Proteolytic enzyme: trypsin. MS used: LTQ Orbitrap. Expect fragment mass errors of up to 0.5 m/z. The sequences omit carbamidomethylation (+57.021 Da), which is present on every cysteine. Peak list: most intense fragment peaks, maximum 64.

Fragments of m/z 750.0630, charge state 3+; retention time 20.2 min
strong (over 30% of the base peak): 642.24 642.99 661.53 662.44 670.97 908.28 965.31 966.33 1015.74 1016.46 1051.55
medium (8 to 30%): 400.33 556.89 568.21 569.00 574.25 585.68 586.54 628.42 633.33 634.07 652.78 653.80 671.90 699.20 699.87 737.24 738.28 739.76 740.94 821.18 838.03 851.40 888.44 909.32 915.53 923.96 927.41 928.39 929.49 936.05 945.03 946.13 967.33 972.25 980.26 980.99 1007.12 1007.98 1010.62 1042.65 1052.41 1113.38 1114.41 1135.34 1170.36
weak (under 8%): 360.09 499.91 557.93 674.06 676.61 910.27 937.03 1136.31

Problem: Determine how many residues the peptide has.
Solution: 22 residues in total.

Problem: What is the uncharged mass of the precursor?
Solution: 2247.167 Da, the result of (m/z minus 1.00728) times 3.

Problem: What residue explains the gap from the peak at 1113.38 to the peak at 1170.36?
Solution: Spacing 56.98 -> glycine (G), residue mass 57.02.

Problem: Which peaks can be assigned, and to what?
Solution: 360.09 is y4; 568.21 is y12++; 574.25 is y6; 585.68 is b11++; 633.33 is b12-H2O++; 642.24 is b12++; 661.53 is y13++; 670.97 is b13++; 674.06 is y20+++; 699.20 is b14++ or a7; 737.24 is y7; 838.03 is b16++; 851.40 is y8; 888.44 is b17++; 908.28 is y9; 927.41 is b9; 928.39 is b9 M+1; 936.05 is b18-H2O++; 945.03 is b18++; 965.31 is y10; 966.33 is y10 M+1; 980.26 is b19++; 1010.62 is y20++; 1016.46 is b20++; 1051.55 is b21++; 1113.38 is b10; 1114.41 is b10 M+1; 1135.34 is y12; 1136.31 is y12 M+1; 1170.36 is b11

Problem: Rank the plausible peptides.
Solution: DIAGNKQTVWGIGGNYTIAAAK [99%]

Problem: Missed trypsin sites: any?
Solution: The enzyme failed to cut after K6, giving a count of 1.